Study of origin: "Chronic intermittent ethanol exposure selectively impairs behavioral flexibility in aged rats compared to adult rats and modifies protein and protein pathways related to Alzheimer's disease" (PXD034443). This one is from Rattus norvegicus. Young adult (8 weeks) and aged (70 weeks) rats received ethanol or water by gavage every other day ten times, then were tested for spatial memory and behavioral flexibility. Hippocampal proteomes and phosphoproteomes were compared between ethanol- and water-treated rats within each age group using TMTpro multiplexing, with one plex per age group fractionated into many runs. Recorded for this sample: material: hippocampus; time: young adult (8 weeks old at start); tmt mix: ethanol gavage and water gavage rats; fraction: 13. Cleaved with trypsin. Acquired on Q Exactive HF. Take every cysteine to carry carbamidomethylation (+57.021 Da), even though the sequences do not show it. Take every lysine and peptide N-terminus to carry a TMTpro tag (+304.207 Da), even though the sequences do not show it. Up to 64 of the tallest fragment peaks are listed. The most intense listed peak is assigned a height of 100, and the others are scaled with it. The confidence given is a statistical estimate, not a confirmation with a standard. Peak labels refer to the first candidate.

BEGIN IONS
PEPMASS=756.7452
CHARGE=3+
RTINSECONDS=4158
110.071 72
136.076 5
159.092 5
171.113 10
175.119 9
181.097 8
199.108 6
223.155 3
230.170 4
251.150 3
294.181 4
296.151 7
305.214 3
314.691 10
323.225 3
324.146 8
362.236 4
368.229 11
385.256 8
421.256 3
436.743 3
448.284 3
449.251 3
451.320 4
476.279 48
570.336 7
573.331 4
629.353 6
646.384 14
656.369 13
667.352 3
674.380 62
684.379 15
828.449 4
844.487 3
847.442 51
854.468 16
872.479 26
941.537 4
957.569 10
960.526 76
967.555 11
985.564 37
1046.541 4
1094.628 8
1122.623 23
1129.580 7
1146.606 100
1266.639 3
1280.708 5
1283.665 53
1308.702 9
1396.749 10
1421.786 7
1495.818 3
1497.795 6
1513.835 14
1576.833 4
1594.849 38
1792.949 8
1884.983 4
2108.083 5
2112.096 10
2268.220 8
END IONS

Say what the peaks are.
175.119 y1+; 385.256 y3+; 570.336 y5+; 684.379 y6+; 847.442 y7+; 960.526 y8+; 1146.606 y9+; 1283.665 y10+; 1396.749 y11+; 1497.795 y12+; 1594.849 y13+; 1792.949 y15+; 362.236 b1+; 476.279 b2+; 573.331 b3+; 674.380 b4+; 872.479 b6+; 985.564 b7+; 1122.623 b8+; 1308.702 b9+; 1421.786 b10+; 368.229 y3-NH3+; 667.352 y6-NH3+; 1129.580 y9-NH3+; 1266.639 y10-NH3+; 1576.833 y13-H2O+; 656.369 b4-H2O+; 854.468 b6-H2O+; 967.555 b7-H2O+; 448.284 a2+; 646.384 a4+; 844.487 a6+; 957.569 a7+; 1094.628 a8+; 1280.708 a9+; 2268.220 precursor+; 171.113 internal-PT-CO; 181.097 internal-PT-H2O; 199.108 internal-PT; 223.155 internal-LH-CO; 251.150 internal-LH; 296.151 internal-HW-CO; 324.146 internal-HW; 449.251 internal-PTLH; 110.071 imm(H); 136.076 imm(Y); 159.092 imm(W); 305.214 cleaved tag

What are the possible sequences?
- GNPTPTLHWLYNGQPLR - very high, 99%

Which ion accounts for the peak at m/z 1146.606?
The ion at m/z 1146.606 is y9+, corresponding to the last 9 residues (WLYNGQPLR), charge 1+.